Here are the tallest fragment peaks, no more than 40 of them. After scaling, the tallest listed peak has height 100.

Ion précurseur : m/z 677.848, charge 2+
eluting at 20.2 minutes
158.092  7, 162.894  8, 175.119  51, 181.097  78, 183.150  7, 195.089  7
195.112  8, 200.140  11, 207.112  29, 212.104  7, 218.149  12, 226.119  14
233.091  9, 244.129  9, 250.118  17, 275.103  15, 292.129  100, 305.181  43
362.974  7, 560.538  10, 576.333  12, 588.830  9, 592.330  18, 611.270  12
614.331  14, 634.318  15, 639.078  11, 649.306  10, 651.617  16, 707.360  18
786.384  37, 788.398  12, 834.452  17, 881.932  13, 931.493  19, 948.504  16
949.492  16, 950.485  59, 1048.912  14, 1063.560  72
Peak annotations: 200.14 is y2-H2O, 218.15 is y2, 275.10 is b2-NH3, 292.13 is b2, 305.18 is y3, 592.33 is y6, 707.36 is y7, 950.49 is y9, 1063.56 is y10
Assignment: YQLDKDSSISAK (98%)
Backbone bonds with an ion: 6 of 11 | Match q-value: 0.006

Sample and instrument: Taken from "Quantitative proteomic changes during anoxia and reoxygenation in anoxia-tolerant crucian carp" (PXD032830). Recorded for this sample: organism: Carassius carassius. Peptides were produced with trypsin as the protease. The measurements were made on Q Exactive.